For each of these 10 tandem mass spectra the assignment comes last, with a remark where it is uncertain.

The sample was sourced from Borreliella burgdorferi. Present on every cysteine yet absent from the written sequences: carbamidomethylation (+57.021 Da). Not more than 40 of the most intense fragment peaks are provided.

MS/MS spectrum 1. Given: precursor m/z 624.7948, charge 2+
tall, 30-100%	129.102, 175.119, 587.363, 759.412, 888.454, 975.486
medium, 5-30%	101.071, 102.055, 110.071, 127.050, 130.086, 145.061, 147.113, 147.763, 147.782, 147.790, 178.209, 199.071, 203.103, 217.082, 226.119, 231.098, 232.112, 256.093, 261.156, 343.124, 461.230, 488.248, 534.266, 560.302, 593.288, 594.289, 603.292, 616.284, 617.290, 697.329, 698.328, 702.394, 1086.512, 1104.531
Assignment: [Acetyl]-TESEGDGNIKR at M+1
How sure: 90%
Runners-up: nothing close
Elemental formula: C49H82N16O22 | Cleavages seen: 7 of 10
Fragment matches: 175.119 y1, 587.363 y5, 702.394 y6, 759.412 y7, 888.454 y8, 975.486 y9, 488.248 y9^2+, 1104.531 y10, 1086.512 y10-H2O, 199.071 internal-ES-H2O, 217.082 internal-ES, 102.055 E immonium

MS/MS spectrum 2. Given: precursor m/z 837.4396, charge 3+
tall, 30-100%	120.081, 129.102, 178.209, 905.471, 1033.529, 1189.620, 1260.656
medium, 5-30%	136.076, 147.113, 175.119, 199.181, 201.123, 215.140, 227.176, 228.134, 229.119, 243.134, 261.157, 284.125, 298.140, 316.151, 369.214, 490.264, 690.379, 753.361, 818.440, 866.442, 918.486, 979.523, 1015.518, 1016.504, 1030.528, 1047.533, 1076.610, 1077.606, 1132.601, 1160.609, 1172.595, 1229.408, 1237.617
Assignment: none found

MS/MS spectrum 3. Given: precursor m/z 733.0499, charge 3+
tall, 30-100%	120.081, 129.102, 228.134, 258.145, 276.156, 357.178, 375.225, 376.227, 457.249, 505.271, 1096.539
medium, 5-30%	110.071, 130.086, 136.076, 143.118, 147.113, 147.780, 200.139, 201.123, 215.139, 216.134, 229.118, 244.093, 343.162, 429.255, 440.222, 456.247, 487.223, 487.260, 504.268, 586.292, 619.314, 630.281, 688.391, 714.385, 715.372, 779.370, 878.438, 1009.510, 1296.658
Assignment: unassigned

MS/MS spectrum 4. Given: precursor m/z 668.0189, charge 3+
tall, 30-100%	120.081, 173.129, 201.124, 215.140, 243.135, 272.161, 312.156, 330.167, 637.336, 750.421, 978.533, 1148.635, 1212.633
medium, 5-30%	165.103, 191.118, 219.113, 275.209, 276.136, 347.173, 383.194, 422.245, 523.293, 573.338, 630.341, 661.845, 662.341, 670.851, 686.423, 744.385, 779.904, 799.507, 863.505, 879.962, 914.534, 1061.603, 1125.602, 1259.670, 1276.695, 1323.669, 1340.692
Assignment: LESIAFQSFDILNTM[Oxidation]KK at M+1
How sure: 99%
Runners-up: nothing close
Elemental formula: C90H145N21O28S | Cleavages seen: 14 of 16
Fragment matches: 275.209 y2, 422.245 y3, 523.293 y4, 637.336 y5, 750.421 y6, 863.505 y7, 978.533 y8, 1125.602 y9, 1212.633 y10, 1340.692 y11, 670.851 y11^2+, 744.385 y12^2+, 779.904 y13^2+, 879.962 y15^2+, 243.135 b2, 330.167 b3, 573.338 y5-CH4SO, 686.423 y6-CH4SO, 799.507 y7-CH4SO, 914.534 y8-CH4SO, 1061.603 y9-CH4SO, 1148.635 y10-CH4SO, 1276.695 y11-CH4SO, 1323.669 y11-NH3, 661.845 y11-H2O^2+, 662.341 y11-NH3^2+, 312.156 b3-H2O, 215.140 a2, 173.129 internal-SI-CO, 191.118 internal-AF-CO, 201.124 internal-SI, 219.113 internal-AF, 272.161 internal-SIA, 276.136 internal-FQ, 347.173 internal-AFQ, 120.081 F immonium

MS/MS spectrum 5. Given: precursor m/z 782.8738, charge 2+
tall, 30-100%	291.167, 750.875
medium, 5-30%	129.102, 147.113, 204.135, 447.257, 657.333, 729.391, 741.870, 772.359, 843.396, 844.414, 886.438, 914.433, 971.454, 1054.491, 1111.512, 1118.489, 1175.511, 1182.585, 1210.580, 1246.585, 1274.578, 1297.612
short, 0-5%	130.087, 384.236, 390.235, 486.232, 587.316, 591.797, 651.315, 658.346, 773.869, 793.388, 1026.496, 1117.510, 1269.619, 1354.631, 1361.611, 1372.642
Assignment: INRASDDAAGM[Oxidation]GVSGK
How sure: 99%
Runners-up: nothing close
Elemental formula: C61H105N21O25S | Cleavages seen: 11 of 15
Fragment matches: 147.113 y1, 204.135 y2, 291.167 y3, 390.235 y4, 447.257 y5, 651.315 y7, 793.388 y9, 384.236 b3, 657.333 b6, 772.359 b7, 843.396 b8, 914.433 b9, 971.454 b10, 486.232 b10^2+, 1118.489 b11, 1175.511 b12, 1274.578 b13, 1361.611 b14, 129.102 y1-H2O, 130.087 y1-NH3, 587.316 y7-CH4SO, 658.346 y8-CH4SO, 729.391 y9-CH4SO, 844.414 y10-CH4SO, 1117.510 y13-CH4SO, 1054.491 b11-CH4SO, 1111.512 b12-CH4SO, 1210.580 b13-CH4SO, 1297.612 b14-CH4SO, 1354.631 b15-CH4SO, 886.438 a9, 1246.585 a13, 750.875 p-CH4SO^2+, 773.869 p-H2O^2+

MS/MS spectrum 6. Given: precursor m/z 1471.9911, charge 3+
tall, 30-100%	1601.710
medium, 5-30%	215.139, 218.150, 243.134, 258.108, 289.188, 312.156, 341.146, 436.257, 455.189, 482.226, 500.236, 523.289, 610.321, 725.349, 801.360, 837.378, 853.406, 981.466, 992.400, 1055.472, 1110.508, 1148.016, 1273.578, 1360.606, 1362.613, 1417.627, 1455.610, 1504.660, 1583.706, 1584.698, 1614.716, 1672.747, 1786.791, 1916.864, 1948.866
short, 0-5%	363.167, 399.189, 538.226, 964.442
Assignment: none found

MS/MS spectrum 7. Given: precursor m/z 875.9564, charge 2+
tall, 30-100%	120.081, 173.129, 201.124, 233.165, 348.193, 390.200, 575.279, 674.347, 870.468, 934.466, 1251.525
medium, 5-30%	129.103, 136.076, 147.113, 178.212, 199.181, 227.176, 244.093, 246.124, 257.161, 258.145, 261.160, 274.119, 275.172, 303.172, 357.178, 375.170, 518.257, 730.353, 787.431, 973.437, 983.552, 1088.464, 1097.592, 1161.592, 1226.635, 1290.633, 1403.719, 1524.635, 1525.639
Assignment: SLFIENIM[Oxidation]IVGQDQK
How sure: 99%
Runners-up: nothing close
Elemental formula: C77H127N19O25S | Cleavages seen: 12 of 14
Fragment matches: 147.113 y1, 275.172 y2, 390.200 y3, 518.257 y4, 575.279 y5, 674.347 y6, 787.431 y7, 934.466 y8, 1161.592 y10, 1290.633 y11, 1403.719 y12, 201.124 b2, 348.193 b3, 129.103 y1-H2O, 257.161 y2-H2O, 258.145 y2-NH3, 870.468 y8-CH4SO, 983.552 y9-CH4SO, 1097.592 y10-CH4SO, 1226.635 y11-CH4SO, 173.129 a2, 233.165 internal-LF-CO, 244.093 internal-EN, 261.160 internal-LF, 357.178 internal-IEN, 375.170 internal-NIM[Oxidation], 120.081 F immonium

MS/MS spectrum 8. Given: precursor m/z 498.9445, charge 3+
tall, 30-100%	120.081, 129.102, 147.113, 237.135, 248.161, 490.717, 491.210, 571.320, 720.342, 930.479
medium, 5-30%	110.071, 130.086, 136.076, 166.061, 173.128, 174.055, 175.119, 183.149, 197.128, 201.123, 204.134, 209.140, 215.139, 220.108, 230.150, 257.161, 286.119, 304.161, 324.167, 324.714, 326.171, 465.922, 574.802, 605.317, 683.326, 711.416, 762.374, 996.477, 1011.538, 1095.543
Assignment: VHSIKPIDLEN[Deamidated]TK
How sure: 99%
Runners-up: nothing close
Elemental formula: C66H111N17O22 | Cleavages seen: 8 of 12
Fragment matches: 147.113 y1, 248.161 y2, 605.317 y5, 720.342 y6, 930.479 y8, 465.922 y12^3+, 237.135 b2, 324.167 b3, 129.102 y1-H2O, 130.086 y1-NH3, 230.150 y2-H2O, 209.140 a2, 326.171 internal-PID, 683.326 internal-PIDLEN[Deamidated], 110.071 H immonium

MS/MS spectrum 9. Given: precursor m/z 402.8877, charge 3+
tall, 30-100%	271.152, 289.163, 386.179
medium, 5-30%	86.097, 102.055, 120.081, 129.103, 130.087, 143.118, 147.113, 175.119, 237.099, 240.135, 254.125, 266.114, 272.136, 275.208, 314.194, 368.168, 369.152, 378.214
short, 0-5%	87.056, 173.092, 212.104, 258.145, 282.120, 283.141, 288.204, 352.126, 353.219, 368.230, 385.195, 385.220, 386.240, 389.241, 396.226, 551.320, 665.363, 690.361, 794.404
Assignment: [Acetyl]-QKIENFEKK at M+1
How sure: 85%
Runners-up: nothing close
Elemental formula: C54H88N14O17 | Cleavages seen: 5 of 8
Fragment matches: 147.113 y1, 275.208 y2, 551.320 y4, 665.363 y5, 794.404 y6, 271.152 b4^2+, 129.103 y1-H2O, 130.087 y1-NH3, 386.240 y3-H2O, 86.097 L/I immonium, 87.056 N immonium, 102.055 E immonium, 120.081 F immonium

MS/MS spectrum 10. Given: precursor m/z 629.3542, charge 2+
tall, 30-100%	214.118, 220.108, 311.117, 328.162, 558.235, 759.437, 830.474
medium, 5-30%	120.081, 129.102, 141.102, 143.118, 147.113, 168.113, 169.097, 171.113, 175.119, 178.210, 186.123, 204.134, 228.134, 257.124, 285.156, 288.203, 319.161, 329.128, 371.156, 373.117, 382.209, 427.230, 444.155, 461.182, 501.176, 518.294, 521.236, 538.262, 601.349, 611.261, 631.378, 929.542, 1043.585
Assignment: [Acetyl]-GLN[Deamidated]VAQLTELR at M+1
How sure: 60%
Runners-up: [Acetyl]-GLNVAQLTELR at M+2 - 30%
Fragment matches (best match): 175.119 y1, 288.203 y2, 518.294 y4, 631.378 y5, 759.437 y6, 830.474 y7, 929.542 y8